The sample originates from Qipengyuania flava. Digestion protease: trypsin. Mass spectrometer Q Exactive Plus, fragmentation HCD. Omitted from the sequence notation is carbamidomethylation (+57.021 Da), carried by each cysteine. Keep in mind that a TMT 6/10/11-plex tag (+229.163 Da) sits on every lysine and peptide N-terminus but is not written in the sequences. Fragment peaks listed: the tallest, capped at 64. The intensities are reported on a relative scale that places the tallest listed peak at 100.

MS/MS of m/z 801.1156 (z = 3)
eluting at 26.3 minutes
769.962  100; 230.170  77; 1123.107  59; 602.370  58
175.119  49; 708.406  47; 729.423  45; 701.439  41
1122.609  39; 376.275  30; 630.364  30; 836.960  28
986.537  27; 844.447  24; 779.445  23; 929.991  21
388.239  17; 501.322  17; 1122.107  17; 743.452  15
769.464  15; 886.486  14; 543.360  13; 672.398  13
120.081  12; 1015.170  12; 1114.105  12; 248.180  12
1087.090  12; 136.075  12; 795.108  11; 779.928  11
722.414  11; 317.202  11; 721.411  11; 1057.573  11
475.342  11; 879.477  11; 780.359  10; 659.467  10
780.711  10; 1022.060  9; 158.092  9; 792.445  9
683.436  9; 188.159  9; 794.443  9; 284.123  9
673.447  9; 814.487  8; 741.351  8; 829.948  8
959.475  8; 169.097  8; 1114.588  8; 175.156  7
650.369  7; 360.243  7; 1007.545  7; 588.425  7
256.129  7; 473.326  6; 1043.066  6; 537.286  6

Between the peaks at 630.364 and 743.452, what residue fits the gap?
The gap amounts to 113.088; the matching residue is leucine or isoleucine (L/I) at residue mass 113.084.

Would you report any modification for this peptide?
Yes, it is modified: deamidation on N8.

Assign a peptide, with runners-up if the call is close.
SALELAGN[Deamidated]KVDDGELAALR
Confidence: 0.99

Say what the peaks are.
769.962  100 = n/a; 230.170  77 = cleaved tag; 1123.107  59 = n/a; 602.370  58 = a4
175.119  49 = y1; 708.406  47 = y11^2; 729.423  45 = y7; 701.439  41 = n/a
1122.609  39 = n/a; 376.275  30 = n/a; 630.364  30 = b4; 836.960  28 = b12^2
986.537  27 = b8; 844.447  24 = y8; 779.445  23 = b11^2; 929.991  21 = b14^2
388.239  17 = b2; 501.322  17 = b3; 1122.107  17 = n/a; 743.452  15 = b5
769.464  15 = n/a; 886.486  14 = y15^2; 543.360  13 = y5; 672.398  13 = y6
120.081  12 = n/a; 1015.170  12 = n/a; 1114.105  12 = b18^2; 248.180  12 = n/a
1087.090  12 = n/a; 136.075  12 = n/a; 795.108  11 = parent-H2O^3; 779.928  11 = n/a
722.414  11 = n/a; 317.202  11 = b1; 721.411  11 = n/a; 1057.573  11 = b17^2
475.342  11 = n/a; 879.477  11 = n/a; 780.359  10 = n/a; 659.467  10 = n/a
780.711  10 = n/a; 1022.060  9 = b16^2; 158.092  9 = y1-NH3; 792.445  9 = n/a
683.436  9 = n/a; 188.159  9 = n/a; 794.443  9 = n/a; 284.123  9 = n/a
673.447  9 = n/a; 814.487  8 = b6; 741.351  8 = n/a; 829.948  8 = y14^2
959.475  8 = y9; 169.097  8 = n/a; 1114.588  8 = n/a; 175.156  7 = n/a
650.369  7 = n/a; 360.243  7 = a2; 1007.545  7 = y17^2; 588.425  7 = n/a
256.129  7 = n/a; 473.326  6 = a3; 1043.066  6 = y18^2; 537.286  6 = n/a

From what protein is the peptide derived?
Co-chaperone YbbN (EKJ_06130, A0A3T1CFK6), residues 213 to 231; it is shared, with other genes numbering 1.

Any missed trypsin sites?
The sequence shows 1: after K9.

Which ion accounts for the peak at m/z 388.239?
At m/z 388.239 the ion is b2, which denotes the first 2 residues (SA), charge 1+.